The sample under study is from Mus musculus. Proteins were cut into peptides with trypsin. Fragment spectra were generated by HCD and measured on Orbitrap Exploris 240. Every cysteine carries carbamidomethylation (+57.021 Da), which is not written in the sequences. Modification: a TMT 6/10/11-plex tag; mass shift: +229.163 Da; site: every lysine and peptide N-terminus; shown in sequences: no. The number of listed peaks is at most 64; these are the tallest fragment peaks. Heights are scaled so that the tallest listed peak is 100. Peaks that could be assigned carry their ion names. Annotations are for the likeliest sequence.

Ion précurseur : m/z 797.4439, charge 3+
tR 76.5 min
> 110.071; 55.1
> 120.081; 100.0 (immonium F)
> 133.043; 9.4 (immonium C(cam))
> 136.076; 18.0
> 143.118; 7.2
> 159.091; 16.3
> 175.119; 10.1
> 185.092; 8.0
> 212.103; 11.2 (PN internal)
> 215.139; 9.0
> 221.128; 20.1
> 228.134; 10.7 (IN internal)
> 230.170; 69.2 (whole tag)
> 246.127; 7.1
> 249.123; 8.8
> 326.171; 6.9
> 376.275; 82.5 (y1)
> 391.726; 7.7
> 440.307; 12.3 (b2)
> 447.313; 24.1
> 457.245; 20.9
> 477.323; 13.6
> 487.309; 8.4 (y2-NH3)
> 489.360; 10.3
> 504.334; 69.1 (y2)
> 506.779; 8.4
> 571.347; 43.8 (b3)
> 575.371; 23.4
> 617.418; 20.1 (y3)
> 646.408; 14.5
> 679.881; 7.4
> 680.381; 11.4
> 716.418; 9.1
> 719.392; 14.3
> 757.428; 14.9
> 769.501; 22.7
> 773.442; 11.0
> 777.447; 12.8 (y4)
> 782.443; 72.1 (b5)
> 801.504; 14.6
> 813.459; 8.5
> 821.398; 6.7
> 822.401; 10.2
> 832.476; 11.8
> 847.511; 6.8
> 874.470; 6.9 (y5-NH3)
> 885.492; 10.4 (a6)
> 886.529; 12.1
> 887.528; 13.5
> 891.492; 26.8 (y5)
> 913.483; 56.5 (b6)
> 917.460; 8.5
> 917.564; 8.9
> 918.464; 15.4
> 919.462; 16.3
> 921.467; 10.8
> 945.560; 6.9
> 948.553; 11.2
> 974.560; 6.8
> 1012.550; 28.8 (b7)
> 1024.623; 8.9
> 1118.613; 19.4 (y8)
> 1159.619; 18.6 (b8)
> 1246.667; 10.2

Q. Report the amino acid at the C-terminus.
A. Lysine, K.

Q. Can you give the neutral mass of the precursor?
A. 2389.310 Da, which is the difference m/z − 1.00728 multiplied by 3.

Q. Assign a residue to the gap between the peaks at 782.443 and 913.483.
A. The difference is 131.040, which corresponds to methionine (M), residue mass 131.040.

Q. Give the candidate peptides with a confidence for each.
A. PIMPNMVFIGGINCLQK (confidence 0.99)

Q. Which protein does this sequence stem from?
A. UDP-glucuronosyltransferase 1A1 (Ugt1a1, Q63886), residues 269 to 285; the same sequence is also encoded elsewhere (other genes: 1).

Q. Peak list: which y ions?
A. y1, y2, y3, y4, y5 and y8.

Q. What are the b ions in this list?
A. b2, b3, b5, b6, b7 and b8.